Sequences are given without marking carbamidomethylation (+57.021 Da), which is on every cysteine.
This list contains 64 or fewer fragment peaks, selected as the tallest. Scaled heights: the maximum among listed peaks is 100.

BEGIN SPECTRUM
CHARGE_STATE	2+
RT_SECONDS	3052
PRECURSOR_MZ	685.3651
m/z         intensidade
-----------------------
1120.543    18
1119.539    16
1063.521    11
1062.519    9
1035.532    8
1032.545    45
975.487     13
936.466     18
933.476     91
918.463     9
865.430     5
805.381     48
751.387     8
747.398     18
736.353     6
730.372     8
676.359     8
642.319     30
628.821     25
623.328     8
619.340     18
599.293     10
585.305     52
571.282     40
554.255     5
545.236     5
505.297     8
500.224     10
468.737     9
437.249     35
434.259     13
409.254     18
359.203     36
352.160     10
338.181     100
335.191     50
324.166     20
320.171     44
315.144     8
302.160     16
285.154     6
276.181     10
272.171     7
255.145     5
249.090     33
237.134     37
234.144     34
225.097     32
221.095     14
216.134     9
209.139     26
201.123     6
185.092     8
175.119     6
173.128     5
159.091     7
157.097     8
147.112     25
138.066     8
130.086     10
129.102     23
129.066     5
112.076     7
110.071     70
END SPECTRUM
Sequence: ISHVWQNAVTSK (high)
Modifications: none | Molecular formula: C61H96N18O18 | Precursor error: +0.5 ppm | Share of listed intensity explained: 71% | Backbone bonds with an ion: 11 of 11 | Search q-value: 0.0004 | Protein match: Tyrosine-protein kinase Mer (MERTK, F6Y5H9) | Location: 676-687 | Species: Equus caballus | Measured neutral mass: 1368.716 Da
Assigned peaks:
110.071: Imm-H
129.102: y1-H2O+
130.086: y1-NH3+
147.112: y1+
159.091: Imm-W
173.128: a2+
201.123: b2+
209.139: internal HV-CO
216.134: y2-H2O+
225.097: internal SH
234.144: y2+
237.134: internal HV
285.154: internal NAV
315.144: internal WQ
320.171: b3-H2O+
324.166: internal SHV
335.191: y3+
338.181: b3+
409.254: a4+
434.259: y4+
437.249: b4+
468.737: b8++
500.224: internal WQNA
505.297: y5+
585.305: y10++
619.340: y6+
623.328: b5+
628.821: y11++
676.359: prec-H2O++
730.372: y7-NH3+
747.398: y7+
751.387: b6+
865.430: b7+
918.463: b8-H2O+
933.476: y8+
936.466: b8+
1032.545: y9+
1035.532: b9+
Likely co-fragmented peptide: M[Oxidation]TGSGIYAPDSPR (2+), giving y1+ 175.119, b2+ 249.090, y2+ 272.171, y3+ 359.203, y5+ 571.282, y6+ 642.319, y7+ 805.381, y9+ 975.487, y10+ 1062.519, y11+ 1119.539

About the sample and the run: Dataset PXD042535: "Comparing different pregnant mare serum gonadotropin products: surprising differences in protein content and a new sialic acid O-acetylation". The sample is from Equus caballus. enzyme=trypsin. Acquired on Q Exactive.